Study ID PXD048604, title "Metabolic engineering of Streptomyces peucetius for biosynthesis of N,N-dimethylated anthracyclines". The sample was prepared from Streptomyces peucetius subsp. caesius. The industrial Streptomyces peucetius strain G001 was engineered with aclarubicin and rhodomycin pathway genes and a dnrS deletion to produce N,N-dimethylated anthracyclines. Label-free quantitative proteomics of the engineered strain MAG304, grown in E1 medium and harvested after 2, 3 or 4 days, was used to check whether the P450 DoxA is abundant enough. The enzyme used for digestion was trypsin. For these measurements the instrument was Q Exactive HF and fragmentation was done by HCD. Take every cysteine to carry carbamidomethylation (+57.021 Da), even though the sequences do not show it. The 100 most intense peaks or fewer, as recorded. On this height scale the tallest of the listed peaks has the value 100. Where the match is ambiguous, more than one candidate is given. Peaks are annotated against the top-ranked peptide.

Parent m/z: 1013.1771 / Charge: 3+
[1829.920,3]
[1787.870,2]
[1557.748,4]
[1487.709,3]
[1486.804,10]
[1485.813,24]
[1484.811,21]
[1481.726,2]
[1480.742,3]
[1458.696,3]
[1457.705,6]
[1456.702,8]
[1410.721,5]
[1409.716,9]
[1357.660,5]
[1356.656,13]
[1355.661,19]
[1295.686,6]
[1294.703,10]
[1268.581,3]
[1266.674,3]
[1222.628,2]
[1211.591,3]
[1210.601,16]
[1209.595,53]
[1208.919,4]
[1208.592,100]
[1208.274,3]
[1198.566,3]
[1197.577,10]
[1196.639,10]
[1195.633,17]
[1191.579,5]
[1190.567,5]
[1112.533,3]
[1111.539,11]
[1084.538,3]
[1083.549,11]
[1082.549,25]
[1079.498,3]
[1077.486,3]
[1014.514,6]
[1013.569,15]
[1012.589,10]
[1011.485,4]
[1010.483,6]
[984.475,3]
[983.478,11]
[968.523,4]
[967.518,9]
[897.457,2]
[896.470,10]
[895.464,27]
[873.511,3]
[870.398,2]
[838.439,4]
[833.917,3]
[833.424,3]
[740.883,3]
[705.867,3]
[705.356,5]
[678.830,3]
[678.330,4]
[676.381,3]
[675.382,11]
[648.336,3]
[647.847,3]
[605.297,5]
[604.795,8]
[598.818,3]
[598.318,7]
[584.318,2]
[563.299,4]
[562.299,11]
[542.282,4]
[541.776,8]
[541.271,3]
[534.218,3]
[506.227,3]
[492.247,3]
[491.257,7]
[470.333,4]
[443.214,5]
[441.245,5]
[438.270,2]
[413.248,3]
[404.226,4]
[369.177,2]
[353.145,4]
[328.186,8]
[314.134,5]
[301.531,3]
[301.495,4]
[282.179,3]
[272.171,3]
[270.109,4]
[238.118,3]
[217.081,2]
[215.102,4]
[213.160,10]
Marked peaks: {"404.23": "y4", "491.26": "y5 +S", "562.30": "y6 +A", "675.38": "y7 +I", "838.44": "y8 +Y", "895.46": "y9 +G", "1010.48": "y10 +D", "1111.54": "y11 +T", "1208.59": "y12 +P", "604.80": "y12++", "1355.66": "y13 +F", "678.33": "y13++", "1456.70": "y14 +T", "1557.75": "y15 +T", "213.16": "b2 +LV", "328.19": "b3 +D", "443.21": "b4 +D", "983.48": "b9", "492.25": "b9++", "1082.55": "b10 +V", "541.78": "b10++", "1195.63": "b11 +L", "598.32": "b11++", "1294.70": "b12 +V", "647.85": "b12++", "1409.72": "b13 +D", "705.36": "b13++", "1480.74": "b14 +A", "740.88": "b14++", "1829.92": "b17 +TTF", "1190.57": "y12-H2O", "1191.58": "y12-NH3", "833.42": "b16-NH3++", "215.10": "internal VD", "217.08": "internal TD", "314.13": "internal PTD", "534.22": "internal PTDGY", "541.27": "internal PARTD", "542.28": "b10++ isotope", "563.30": "y6 isotope", "598.82": "b11++ isotope", "605.30": "y12++ isotope", "676.38": "y7 isotope", "678.83": "y13++ isotope", "896.47": "y9 isotope", "984.48": "b9 isotope", "1011.49": "y10 isotope", "1083.55": "b10 isotope", "1112.53": "y11 isotope", "1196.64": "b11 isotope", "1209.60": "y12 isotope", "1210.60": "y12 2nd isotope", "1356.66": "y13 isotope", "1357.66": "y13 2nd isotope", "1410.72": "b13 isotope", "1457.71": "y14 isotope", "1458.70": "y14 2nd isotope"}
Top candidate: LVDDPARTDVLVDATTFPTDGYIASSAAR
Assignment confidence: 0.99
Modifications: none
Chemical formula: C132H209N35O47
Theoretical neutral mass: 3036.5040 Da
Explained intensity: 72%
Backbone bonds with an ion: 20 of 28
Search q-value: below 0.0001
Measured neutral mass: 3036.509 Da